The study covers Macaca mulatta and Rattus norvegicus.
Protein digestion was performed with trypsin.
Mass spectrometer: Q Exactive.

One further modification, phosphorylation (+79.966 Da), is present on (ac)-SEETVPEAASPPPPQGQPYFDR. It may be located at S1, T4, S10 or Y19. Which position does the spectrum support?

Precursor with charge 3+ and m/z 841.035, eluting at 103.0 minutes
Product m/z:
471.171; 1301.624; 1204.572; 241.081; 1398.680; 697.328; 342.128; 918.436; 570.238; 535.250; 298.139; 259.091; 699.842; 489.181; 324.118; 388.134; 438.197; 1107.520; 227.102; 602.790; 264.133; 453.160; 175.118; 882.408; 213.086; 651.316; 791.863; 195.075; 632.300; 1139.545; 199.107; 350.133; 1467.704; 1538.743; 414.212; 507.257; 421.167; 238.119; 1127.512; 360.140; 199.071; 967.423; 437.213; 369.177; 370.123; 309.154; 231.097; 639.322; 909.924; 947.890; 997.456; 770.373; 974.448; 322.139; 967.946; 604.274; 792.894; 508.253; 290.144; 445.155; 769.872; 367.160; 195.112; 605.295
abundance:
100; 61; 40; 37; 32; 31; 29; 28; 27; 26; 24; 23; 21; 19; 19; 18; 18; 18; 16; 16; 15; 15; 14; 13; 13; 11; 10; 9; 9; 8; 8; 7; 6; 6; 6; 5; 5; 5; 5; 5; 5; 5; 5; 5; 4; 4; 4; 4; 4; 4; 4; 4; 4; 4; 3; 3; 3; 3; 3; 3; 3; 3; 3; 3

A modification at S10 accounts for b4 at 489.181 and y17^2+ at 967.423, whereas one at T4 does not. Putting the modification on S10 matches b2 at 259.091, b3 at 388.134 and b4 at 489.181; putting it on S1 does not. Fits S10, not Y19: y10 at 1204.572, y11 at 1301.624 and y12 at 1398.680. The site turns out to be S10: (ac)-SEETVPEAAS(ph)PPPPQGQPYFDR.

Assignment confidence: 99%
Peak annotations:
- y1, 175.118
- int PP, 195.112
- int PE-CO, 199.107
- int PE, 227.102
- a2, 231.097
- b2-H2O, 241.081
- b2, 259.091
- y2, 290.144
- int PEA, 298.139
- a3, 360.140
- int PEAA, 369.177
- b3-H2O, 370.123
- b3, 388.134
- y3, 437.213
- b4-H2O, 471.171
- b4, 489.181
- int PPQGQ, 508.253
- b5-H2O, 570.238
- y10^2+, 602.790
- y11^2+, 651.316
- y5, 697.328
- y12^2+, 699.842
- y14-H3PO4^2+, 769.872
- y14-H3PO4^2+ iso1, 770.373
- y7, 882.408
- y17-H3PO4^2+, 918.436
- y17^2+, 967.423
- y9, 1107.520
- y10, 1204.572
- y11, 1301.624
- y12, 1398.680
- y13-H3PO4, 1467.704
- y14-H3PO4, 1538.743